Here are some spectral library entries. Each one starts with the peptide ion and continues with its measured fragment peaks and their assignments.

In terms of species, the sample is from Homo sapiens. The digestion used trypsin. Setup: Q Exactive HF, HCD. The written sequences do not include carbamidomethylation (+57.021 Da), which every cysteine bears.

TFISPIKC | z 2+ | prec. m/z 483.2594
67.23 6
86.10 29 imm L/I
120.08 11 imm F
129.10 22
170.12 13
201.12 8 int(IS)
210.02 13
212.81 8
218.69 7
221.13 100 a(2)
227.05 8
229.73 7
239.08 8
249.12 40 b(2)
258.04 12
302.93 23
302.97 26
307.14 21 y(2)
336.30 7
517.28 21 y(4)
604.31 21 y(5)
717.39 10 y(6)
Conf.: firm, 99%